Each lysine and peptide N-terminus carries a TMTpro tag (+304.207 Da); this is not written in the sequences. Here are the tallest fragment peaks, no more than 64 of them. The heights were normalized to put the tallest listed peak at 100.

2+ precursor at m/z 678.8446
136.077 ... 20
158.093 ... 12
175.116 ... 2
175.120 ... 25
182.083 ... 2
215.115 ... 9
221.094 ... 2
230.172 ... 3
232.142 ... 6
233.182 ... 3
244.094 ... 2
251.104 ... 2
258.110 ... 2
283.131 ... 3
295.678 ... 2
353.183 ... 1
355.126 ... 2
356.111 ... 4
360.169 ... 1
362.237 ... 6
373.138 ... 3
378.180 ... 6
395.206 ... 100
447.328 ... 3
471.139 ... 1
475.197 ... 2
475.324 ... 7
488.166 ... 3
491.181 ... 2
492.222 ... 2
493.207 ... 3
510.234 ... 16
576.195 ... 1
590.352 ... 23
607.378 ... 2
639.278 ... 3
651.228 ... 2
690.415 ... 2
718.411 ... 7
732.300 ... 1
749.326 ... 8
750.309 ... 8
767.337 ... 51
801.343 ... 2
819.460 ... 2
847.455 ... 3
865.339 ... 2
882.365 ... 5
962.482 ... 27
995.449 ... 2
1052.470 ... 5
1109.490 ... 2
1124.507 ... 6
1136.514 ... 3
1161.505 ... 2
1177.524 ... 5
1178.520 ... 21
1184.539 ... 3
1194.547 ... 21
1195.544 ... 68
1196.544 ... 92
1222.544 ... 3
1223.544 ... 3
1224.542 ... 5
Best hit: GLDQEDYGR (prob. 99%)
Modifications: only the fixed ones
Elemental formula: C51[13C]7H90N14[15N]2O21
Calculated mass: 1355.6642 Da
Bonds covered: 8 of 8
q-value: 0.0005
Protein: Tight junction protein 2 (Tjp2, Q9Z0U1)
Protein positions: 177-185
Residues the ladder does not order: none
What each peak is: y1 = 175.120 | y2 = 232.142 | y3 = 395.206 | y4 = 510.234 | y5 = 639.278 | y6 = 767.337 | y7 = 882.365 | y8 = 995.449 | b1 = 362.237 | b2 = 475.324 | b3 = 590.352 | b4 = 718.411 | b5 = 847.455 | b6 = 962.482 | y1-NH3 = 158.093 | y2-NH3 = 215.115 | y3-NH3 = 378.180 | y4-H2O = 492.222 | y4-NH3 = 493.207 | y6-H2O = 749.326 | y6-NH3 = 750.309 | y7-NH3 = 865.339 | a2 = 447.328 | a4 = 690.415 | a5 = 819.460 | int YG = 221.094 | int DQ = 244.094 | int QE = 258.110 | int DQE-H2O = 355.126 | int DQE = 373.138 | int DQED = 488.166 | imm(Y) = 136.077

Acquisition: The biological source of the sample is Mus musculus. For digestion, trypsin was used. For these measurements the instrument was Orbitrap Exploris 480 and fragmentation was done by HCD.